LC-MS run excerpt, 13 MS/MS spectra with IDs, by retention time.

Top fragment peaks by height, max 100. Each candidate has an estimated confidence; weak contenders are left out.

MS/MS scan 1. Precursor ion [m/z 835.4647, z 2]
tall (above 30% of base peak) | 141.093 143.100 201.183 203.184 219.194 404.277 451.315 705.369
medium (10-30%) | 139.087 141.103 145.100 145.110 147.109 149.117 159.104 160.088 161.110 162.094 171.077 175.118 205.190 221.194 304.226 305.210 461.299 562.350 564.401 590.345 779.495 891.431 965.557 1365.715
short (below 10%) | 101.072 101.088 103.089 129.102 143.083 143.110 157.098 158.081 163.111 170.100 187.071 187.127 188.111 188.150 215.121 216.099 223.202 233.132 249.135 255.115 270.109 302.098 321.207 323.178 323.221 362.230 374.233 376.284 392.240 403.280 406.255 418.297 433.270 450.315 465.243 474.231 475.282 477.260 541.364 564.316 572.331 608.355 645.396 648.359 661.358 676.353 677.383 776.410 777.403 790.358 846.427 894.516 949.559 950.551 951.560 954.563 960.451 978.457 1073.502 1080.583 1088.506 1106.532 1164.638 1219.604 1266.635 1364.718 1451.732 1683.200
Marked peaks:
- y1, 451.315
- y2, 564.401
- y4, 779.495
- y5, 894.516
- y6, 965.557
- y7, 1080.583
- y9, 1266.635
- b1, 404.277
- b2, 461.299
- b3, 590.345
- b4, 705.369
- b5, 776.410
- b6, 891.431
- b7, 978.457
- b8, 1106.532
- b9, 1219.604
- b3-H2O, 572.331
- b7-H2O, 960.451
- b8-H2O, 1088.506
- a1, 376.284
- a3, 562.350
- int GEN(+0.98), 302.098
- imm(Q), 101.072
- whole tag, 305.210
Top candidate: (+304.21)-VGEN(+0.98)ADSQIK(+304.21)
Reliability: 99%
PTMs: an iTRAQ 8-plex tag on the N-terminus, deamidation on N4 and an iTRAQ 8-plex tag on K10
Error: +0.3 ppm
Bonds covered: 9 of 9
Stretches of unproven order: none

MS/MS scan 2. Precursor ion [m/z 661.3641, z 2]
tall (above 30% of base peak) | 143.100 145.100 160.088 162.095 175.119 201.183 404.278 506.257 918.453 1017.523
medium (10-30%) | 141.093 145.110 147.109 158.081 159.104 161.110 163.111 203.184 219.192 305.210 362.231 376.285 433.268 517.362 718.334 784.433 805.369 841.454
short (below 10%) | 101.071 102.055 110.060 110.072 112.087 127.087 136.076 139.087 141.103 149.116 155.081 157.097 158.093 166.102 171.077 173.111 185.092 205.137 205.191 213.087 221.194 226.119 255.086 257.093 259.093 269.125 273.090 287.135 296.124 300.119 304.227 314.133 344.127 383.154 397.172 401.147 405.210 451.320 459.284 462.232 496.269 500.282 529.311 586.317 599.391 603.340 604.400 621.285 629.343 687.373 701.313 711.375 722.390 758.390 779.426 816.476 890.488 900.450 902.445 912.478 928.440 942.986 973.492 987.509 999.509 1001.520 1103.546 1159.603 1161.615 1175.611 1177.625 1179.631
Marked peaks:
- y1, 175.119
- y3, 405.210
- y4, 506.257
- y5, 621.285
- y6, 718.334
- y7, 805.369
- y8, 918.453
- b1, 404.278
- b2, 517.362
- b3, 604.400
- b5, 816.476
- y1-NH3, 158.093
- y2-NH3, 287.135
- y6-NH3, 701.313
- y8-H2O, 900.450
- a1, 376.285
- int PDT-H2O, 296.124
- int SPD, 300.119
- int PDT, 314.133
- imm(E), 102.055
- imm(R-NH3), 112.087
Top candidate: (+304.21)-VISPDTTER
Reliability: 99%
PTMs: an iTRAQ 8-plex tag on the N-terminus
Error: -4.2 ppm
Bonds covered: 7 of 8
Stretches of unproven order: T7-E8

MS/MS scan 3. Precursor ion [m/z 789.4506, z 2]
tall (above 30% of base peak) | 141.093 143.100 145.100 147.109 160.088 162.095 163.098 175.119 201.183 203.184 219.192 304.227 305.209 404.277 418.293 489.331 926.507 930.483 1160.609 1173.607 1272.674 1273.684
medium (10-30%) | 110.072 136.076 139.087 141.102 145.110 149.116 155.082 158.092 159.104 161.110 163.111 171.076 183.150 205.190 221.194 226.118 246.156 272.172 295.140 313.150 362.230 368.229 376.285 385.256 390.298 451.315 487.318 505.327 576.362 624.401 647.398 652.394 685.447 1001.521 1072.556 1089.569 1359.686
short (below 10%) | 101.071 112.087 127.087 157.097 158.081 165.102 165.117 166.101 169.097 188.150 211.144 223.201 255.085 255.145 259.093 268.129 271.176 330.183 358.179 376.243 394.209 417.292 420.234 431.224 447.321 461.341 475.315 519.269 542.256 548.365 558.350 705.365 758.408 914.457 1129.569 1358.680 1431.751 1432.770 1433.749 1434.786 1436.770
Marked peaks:
- y1, 175.119
- y3, 385.256
- y7, 758.408
- y9, 926.507
- y10, 1089.569
- y11, 1160.609
- b1, 418.293
- b2, 489.331
- b3, 652.394
- y1-NH3, 158.092
- y2-NH3, 271.176
- y3-NH3, 368.229
- y10-NH3, 1072.556
- b10-H2O, 1272.674
- b10-NH3, 1273.684
- a1, 390.298
- a2, 461.341
- a3, 624.401
- int PAG, 226.118
- int PAGS, 313.150
- int PAGSTQ, 542.256
- imm(Q), 101.071
- imm(R-NH3), 112.087
- imm(Y), 136.076
Top candidate: (+304.21)-LAYPAGSTQPIR
Reliability: 99%
PTMs: an iTRAQ 8-plex tag on the N-terminus
Error: -0.9 ppm
Bonds covered: 6 of 11
Stretches of unproven order: P4-A5, G6-Q9, P10-I11

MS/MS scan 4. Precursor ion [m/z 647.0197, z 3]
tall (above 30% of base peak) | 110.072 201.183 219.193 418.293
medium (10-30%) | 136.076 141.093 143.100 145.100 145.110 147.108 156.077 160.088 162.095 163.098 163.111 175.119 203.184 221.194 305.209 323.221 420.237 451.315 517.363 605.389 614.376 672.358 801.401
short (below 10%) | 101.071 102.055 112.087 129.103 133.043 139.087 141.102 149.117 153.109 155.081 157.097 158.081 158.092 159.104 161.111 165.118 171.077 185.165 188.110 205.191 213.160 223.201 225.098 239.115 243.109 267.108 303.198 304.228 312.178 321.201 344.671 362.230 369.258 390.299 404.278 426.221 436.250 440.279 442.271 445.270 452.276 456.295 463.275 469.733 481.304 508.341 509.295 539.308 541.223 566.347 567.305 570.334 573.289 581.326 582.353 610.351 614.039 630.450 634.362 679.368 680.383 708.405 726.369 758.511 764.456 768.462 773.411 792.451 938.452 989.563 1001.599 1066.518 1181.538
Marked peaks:
- y1, 175.119
- y2, 312.178
- y3, 426.221
- y4, 573.289
- y5, 672.358
- y6, 801.401
- y7, 938.452
- y7^2+, 469.733
- y9, 1066.518
- y10, 1181.538
- b1, 418.293
- b2, 517.363
- b3, 630.450
- b4, 758.511
- b7, 1001.599
- y1-NH3, 158.092
- a1, 390.299
- imm(Q), 101.071
- imm(E), 102.055
- imm(H), 110.072
- imm(R-NH3), 112.087
Top candidate: (+304.21)-IVLQN(+0.98)GAHEVFNHR
Reliability: 95%
PTMs: an iTRAQ 8-plex tag on the N-terminus and deamidation on N5
Error: -0.3 ppm
Bonds covered: 12 of 13
Stretches of unproven order: G6-A7

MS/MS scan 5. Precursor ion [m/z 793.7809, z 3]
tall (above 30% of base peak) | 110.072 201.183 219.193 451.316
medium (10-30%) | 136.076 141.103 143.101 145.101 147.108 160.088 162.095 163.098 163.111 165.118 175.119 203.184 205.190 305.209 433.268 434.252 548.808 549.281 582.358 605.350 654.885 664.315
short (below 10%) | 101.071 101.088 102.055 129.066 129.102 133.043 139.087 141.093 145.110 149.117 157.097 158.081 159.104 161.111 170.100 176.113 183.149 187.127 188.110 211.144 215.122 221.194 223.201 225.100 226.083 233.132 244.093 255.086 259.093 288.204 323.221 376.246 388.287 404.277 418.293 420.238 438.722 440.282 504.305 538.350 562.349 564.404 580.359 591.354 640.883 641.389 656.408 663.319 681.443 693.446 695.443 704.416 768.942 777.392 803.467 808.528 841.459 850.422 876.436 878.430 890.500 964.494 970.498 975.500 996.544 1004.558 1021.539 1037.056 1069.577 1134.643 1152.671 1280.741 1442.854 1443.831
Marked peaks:
- y1, 451.316
- y2, 582.358
- y4, 841.459
- y5, 970.498
- y6, 1069.577
- b1, 434.252
- b2, 549.281
- b3, 664.315
- b4^2+, 548.808
- b5^2+, 605.350
- b6^2+, 654.885
- b7^2+, 704.416
- b8^2+, 768.942
- imm(E), 102.055
- imm(C(cam)), 133.043
Top candidate: (+304.21)-EDDK(+304.21)LVVEC(+57.02)VMK(+304.21) picked at isotope +2
Reliability: 99%
PTMs: an iTRAQ 8-plex tag on the N-terminus, an iTRAQ 8-plex tag on K4, carbamidomethylation on C9 and an iTRAQ 8-plex tag on K12
Bonds covered: 10 of 11
Stretches of unproven order: C9-V10

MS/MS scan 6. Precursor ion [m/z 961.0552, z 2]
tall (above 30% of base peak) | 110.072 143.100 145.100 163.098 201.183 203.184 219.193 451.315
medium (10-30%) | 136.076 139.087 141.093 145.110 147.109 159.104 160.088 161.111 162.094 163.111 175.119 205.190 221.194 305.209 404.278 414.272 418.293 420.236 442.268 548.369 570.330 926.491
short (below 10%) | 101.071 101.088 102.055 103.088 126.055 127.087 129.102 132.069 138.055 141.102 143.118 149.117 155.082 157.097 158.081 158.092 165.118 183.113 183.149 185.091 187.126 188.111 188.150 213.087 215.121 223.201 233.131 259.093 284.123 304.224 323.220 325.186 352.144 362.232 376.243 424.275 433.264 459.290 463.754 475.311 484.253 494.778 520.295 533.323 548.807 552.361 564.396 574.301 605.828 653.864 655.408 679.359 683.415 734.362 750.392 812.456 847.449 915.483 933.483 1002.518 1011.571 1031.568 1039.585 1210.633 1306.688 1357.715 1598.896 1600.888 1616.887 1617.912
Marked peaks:
- y1, 451.315
- y2, 564.396
- b1, 442.268
- b2, 570.330
- b3, 683.415
- b4, 812.456
- b5, 926.491
- b5^2+, 463.754
- b6, 1039.585
- b6^2+, 520.295
- b7^2+, 548.807
- b8, 1210.633
- b8^2+, 605.828
- b9, 1357.715
- b9^2+, 679.359
- y5-NH3^2+, 433.264
- a1, 414.272
- imm(Q), 101.071
- imm(E), 102.055
- imm(H), 110.072
Top candidate: (+304.21)-HQLENIGNFIK(+304.21)
Reliability: 99%
PTMs: an iTRAQ 8-plex tag on the N-terminus and an iTRAQ 8-plex tag on K11
Error: -4.4 ppm
Bonds covered: 10 of 10
Stretches of unproven order: none

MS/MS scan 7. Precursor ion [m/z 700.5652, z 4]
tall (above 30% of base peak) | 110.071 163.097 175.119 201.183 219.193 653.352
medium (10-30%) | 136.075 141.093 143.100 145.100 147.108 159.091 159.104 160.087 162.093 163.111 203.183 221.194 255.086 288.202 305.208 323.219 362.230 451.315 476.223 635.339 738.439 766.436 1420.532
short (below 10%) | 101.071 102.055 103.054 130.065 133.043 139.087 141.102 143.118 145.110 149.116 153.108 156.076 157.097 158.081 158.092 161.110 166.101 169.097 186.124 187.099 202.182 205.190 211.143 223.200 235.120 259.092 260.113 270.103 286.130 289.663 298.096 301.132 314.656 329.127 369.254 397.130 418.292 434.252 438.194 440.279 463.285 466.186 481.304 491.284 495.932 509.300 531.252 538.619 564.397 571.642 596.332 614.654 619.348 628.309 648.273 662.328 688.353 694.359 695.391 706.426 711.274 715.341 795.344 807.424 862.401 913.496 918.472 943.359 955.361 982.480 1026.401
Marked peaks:
- y1, 175.119
- y3, 476.223
- y5, 648.273
- y6, 795.344
- y7, 955.361
- y8, 1026.401
- y11, 1420.532
- y15^2+, 943.359
- b1, 362.230
- b2, 509.300
- b3, 596.332
- b4, 653.352
- b5, 766.436
- b6, 913.496
- y1-NH3, 158.092
- b2-H2O, 491.284
- b4-H2O, 635.339
- a2, 481.304
- a5, 738.439
- int PAC(+57.02), 329.127
- int PAC(+57.02)H, 466.186
- imm(H), 110.071
- imm(C(cam)), 133.043
- imm(W), 159.091
- whole tag, 305.208
Top candidate: (+304.21)-GFSGIFPAC(+57.02)HPC(+57.02)HAC(+57.02)FGDWDR picked at isotope +1
Reliability: 99%
PTMs: an iTRAQ 8-plex tag on the N-terminus, carbamidomethylation on C9, carbamidomethylation on C12 and carbamidomethylation on C15
Bonds covered: 13 of 20
Stretches of unproven order: P7-H10, P11-H13, G17-D18, W19-D20

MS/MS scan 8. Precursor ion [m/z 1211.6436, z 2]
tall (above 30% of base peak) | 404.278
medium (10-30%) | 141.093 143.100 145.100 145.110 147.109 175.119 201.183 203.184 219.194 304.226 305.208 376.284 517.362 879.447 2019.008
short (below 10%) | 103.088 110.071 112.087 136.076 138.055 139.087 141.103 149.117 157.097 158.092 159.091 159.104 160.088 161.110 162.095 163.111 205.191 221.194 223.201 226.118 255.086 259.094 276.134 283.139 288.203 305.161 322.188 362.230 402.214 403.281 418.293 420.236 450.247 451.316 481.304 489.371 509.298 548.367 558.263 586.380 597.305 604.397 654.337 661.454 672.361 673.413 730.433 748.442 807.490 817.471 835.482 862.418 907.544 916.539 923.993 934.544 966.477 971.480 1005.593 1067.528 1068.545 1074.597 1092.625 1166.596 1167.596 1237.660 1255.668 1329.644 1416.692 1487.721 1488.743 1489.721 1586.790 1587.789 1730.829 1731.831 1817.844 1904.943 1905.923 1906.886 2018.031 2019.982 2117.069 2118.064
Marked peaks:
- y1, 175.119
- y2, 322.188
- y3, 450.247
- y4, 597.305
- y5, 654.337
- y7, 879.447
- y8, 966.477
- y9, 1067.528
- y10, 1166.596
- y11, 1329.644
- y12, 1416.692
- y13, 1487.721
- y14, 1586.790
- y16, 1730.829
- y18, 1904.943
- y19, 2018.031
- b1, 404.278
- b2, 517.362
- b3, 604.397
- b5, 748.442
- b6, 835.482
- b7, 934.544
- b8, 1005.593
- b9, 1092.625
- b10, 1255.668
- y1-NH3, 158.092
- y2-NH3, 305.161
- y7-NH3, 862.418
- b3-H2O, 586.380
- b4-H2O, 673.413
- b5-H2O, 730.433
- b6-H2O, 817.471
- b7-H2O, 916.539
- b9-H2O, 1074.597
- b10-H2O, 1237.660
- a1, 376.284
- a2, 489.371
- a6, 807.490
- int PQ, 226.118
- int FQ, 276.134
- int PQG, 283.139
- int PQGFQ, 558.263
- imm(R-NH3), 112.087
- imm(Y), 136.076
- y10 M+1, 1167.596
- y14 M+1, 1587.789
- y16 M+1, 1731.831
Top candidate: (+304.21)-VISSGSVASYVTSPQGFQFR picked at isotope +1
Reliability: 99%
PTMs: an iTRAQ 8-plex tag on the N-terminus
Bonds covered: 18 of 19
Stretches of unproven order: P14-Q15

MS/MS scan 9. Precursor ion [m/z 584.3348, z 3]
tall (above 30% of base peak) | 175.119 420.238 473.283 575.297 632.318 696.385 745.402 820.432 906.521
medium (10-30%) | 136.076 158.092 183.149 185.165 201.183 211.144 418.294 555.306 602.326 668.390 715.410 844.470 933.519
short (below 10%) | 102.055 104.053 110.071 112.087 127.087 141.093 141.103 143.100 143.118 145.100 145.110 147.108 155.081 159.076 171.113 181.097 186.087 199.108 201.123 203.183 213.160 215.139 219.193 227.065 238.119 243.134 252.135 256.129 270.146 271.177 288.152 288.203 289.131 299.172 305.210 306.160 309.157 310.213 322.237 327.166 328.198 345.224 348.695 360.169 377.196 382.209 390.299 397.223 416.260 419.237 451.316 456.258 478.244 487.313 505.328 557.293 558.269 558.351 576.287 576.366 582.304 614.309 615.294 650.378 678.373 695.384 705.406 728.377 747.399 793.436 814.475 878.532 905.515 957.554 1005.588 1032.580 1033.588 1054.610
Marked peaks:
- y1, 175.119
- y2, 306.160
- y3, 377.196
- y4, 478.244
- y5, 575.297
- y5^2+, 288.152
- y6, 632.318
- y7, 745.402
- y8, 844.470
- y9, 957.554
- y10, 1054.610
- b1, 420.238
- b3, 696.385
- b4, 793.436
- b5, 906.521
- b6, 1005.588
- y1-NH3, 158.092
- y2-NH3, 289.131
- y3-NH3, 360.169
- y5-NH3, 558.269
- y6-H2O, 614.309
- y6-NH3, 615.294
- y7-NH3, 728.377
- b3-H2O, 678.373
- a2, 555.306
- a3, 668.390
- a5, 878.532
- int GP-CO, 127.087
- int LG-CO, 143.118
- int GP, 155.081
- int LG, 171.113
- int PT-H2O, 181.097
- int LP-CO, 183.149
- int LV-CO, 185.165
- int PT, 199.108
- int LP, 211.144
- int LV, 213.160
- int GPT-H2O, 238.119
- int PTA-H2O, 252.135
- int GPT, 256.129
- int PTA, 270.146
- int PLV, 310.213
- int GPTA, 327.166
- imm(M), 104.053
- imm(R-NH3), 112.087
- imm(Y), 136.076
- whole tag, 305.210
Top candidate: (+304.21)-DYLPLVLGPTAMR picked at isotope +1
Reliability: 99%
PTMs: an iTRAQ 8-plex tag on the N-terminus
Bonds covered: 11 of 12
Stretches of unproven order: Y2-L3

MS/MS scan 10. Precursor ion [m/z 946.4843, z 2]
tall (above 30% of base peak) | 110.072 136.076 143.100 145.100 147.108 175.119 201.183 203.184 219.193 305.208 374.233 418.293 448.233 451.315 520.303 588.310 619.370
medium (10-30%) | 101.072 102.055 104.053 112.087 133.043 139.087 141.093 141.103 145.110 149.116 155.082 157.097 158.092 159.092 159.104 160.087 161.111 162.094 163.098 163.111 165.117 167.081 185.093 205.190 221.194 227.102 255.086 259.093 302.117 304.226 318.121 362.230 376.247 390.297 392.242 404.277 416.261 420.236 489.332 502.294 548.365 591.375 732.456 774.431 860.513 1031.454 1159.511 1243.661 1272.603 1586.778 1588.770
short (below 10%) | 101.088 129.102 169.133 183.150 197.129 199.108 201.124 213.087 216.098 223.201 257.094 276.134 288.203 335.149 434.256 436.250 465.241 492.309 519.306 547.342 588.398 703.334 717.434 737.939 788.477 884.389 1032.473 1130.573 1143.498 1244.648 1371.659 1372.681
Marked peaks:
- y1, 175.119
- y2, 335.149
- y3, 448.233
- y7, 884.389
- y8, 1031.454
- y9, 1159.511
- y10, 1272.603
- y11, 1371.659
- b1, 392.242
- b2, 520.303
- b3, 619.370
- b4, 732.456
- b5, 860.513
- y1-NH3, 158.092
- y2-NH3, 318.121
- b2-H2O, 502.294
- a2, 492.309
- a3, 591.375
- imm(Q), 101.072
- imm(R-NH3), 112.087
- imm(C(cam)), 133.043
Top candidate: (+304.21)-SQVLQFFSSDIC(+57.02)R picked at isotope +1
Reliability: 99%
PTMs: an iTRAQ 8-plex tag on the N-terminus and carbamidomethylation on C12
Bonds covered: 9 of 12
Stretches of unproven order: F7-D10

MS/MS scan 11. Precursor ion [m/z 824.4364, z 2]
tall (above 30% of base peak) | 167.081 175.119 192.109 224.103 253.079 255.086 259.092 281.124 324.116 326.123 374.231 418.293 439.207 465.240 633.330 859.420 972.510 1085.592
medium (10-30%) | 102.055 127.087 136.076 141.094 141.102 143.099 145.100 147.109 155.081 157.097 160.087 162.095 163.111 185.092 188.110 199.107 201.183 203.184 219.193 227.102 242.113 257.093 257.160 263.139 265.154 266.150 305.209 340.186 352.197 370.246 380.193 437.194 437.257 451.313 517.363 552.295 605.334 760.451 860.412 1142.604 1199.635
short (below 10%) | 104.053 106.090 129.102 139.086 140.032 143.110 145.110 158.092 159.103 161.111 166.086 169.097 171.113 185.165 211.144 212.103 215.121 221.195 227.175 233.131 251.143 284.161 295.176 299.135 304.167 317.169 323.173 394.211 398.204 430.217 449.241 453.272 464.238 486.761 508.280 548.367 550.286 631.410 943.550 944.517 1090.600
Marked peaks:
- y1, 166.086
- y2, 265.154
- y4, 449.241
- b1, 465.240
- b3, 633.330
- b5, 859.420
- b6, 972.510
- b7, 1085.592
- b8, 1142.604
- b9, 1199.635
- a3, 605.334
- a6, 944.517
- int GGP, 212.103
- int GPS-H2O, 224.103
- int GPS, 242.113
- int PAP, 266.150
- int PSV, 284.161
- int GGPS, 299.135
- int PEL, 340.186
- int PELL, 453.272
- imm(E), 102.055
- whole tag, 305.209
Top candidate: (+304.21)-C(+57.02)PAPELLGGPSVF
Reliability: 99%
PTMs: an iTRAQ 8-plex tag on the N-terminus and carbamidomethylation on C1
Error: -3.8 ppm
Bonds covered: 9 of 12
Stretches of unproven order: P2-A3, P4-E5, P10-S11

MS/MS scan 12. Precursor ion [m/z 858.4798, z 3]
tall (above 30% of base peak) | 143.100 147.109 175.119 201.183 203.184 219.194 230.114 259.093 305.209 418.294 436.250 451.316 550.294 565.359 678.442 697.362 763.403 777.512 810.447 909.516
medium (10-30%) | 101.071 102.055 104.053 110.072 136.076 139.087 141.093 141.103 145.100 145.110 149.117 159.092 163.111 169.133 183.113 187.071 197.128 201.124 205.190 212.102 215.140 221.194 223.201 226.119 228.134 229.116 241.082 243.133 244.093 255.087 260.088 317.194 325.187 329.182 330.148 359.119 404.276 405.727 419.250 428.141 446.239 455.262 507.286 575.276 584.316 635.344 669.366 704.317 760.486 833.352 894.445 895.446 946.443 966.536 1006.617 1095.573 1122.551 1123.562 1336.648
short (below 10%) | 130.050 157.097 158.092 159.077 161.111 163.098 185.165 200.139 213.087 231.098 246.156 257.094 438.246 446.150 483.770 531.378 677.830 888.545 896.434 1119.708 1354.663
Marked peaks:
- y1, 451.316
- y2, 565.359
- y3, 678.442
- y4, 777.512
- y6, 1006.617
- y7, 1119.708
- b1, 419.250
- b2, 550.294
- b3, 697.362
- b4, 810.447
- b5, 909.516
- b6, 966.536
- b7, 1095.573
- b10, 1354.663
- y4-NH3, 760.486
- y5-NH3, 888.545
- b10-H2O, 1336.648
- a3, 669.366
- int GEG, 244.093
- int GDS, 260.088
- int TQV, 329.182
- int GEGD, 359.119
- int QVLN, 455.262
- imm(Q), 101.071
- imm(E), 102.055
- imm(M), 104.053
Top candidate: (+304.21)-NMFLVGEGDSVITQVLNK(+304.21) picked at isotope +1
Reliability: 99%
PTMs: an iTRAQ 8-plex tag on the N-terminus and an iTRAQ 8-plex tag on K18
Bonds covered: 14 of 17
Stretches of unproven order: G8-S10, T13-Q14

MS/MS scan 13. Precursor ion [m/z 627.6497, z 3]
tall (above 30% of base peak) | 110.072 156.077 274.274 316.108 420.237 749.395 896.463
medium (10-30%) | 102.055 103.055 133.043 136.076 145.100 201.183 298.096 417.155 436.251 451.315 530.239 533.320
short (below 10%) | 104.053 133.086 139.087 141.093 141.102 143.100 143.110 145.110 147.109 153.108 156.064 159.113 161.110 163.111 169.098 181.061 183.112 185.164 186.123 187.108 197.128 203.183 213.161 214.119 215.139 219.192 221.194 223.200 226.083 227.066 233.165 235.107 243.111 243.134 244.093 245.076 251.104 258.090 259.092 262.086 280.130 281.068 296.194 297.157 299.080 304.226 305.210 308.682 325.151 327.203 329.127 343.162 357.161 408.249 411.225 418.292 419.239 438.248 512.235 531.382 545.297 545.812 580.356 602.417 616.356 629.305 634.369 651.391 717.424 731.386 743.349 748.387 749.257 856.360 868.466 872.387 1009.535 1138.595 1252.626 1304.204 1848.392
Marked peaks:
- y1, 156.077
- y2, 316.108
- y3, 417.155
- y4, 530.239
- y5, 629.305
- y6, 743.349
- y7, 872.387
- b1, 420.237
- b2, 533.320
- b3, 634.369
- b4, 749.395
- b5, 896.463
- b6, 1009.535
- b7, 1138.595
- b8, 1252.626
- y2-H2O, 298.096
- y4-H2O, 512.235
- b3-H2O, 616.356
- b4-H2O, 731.386
- a5, 868.466
- int VL-CO, 185.164
- int NV-CO, 186.123
- int LT-H2O, 197.128
- int VL, 213.161
- int NV, 214.119
- int LT, 215.139
- int EN-H2O, 226.083
- int LE, 243.134
- int EN, 244.093
- int TC(+57.02), 262.086
- int ENV-H2O, 325.151
- int NVL, 327.203
- int ENV, 343.162
- imm(E), 102.055
- imm(H), 110.072
- imm(C(cam)), 133.043
- whole tag, 305.210
Top candidate: (+304.21)-DLTDFLENVLTC(+57.02)H
Reliability: 99%
PTMs: an iTRAQ 8-plex tag on the N-terminus and carbamidomethylation on C12
Error: -1.1 ppm
Bonds covered: 12 of 12
Stretches of unproven order: none

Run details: The sample is from Homo sapiens. Sample details: material: uterosacral ligament connective tissue. The digestion used trypsin. The instrument in this experiment was Q Exactive.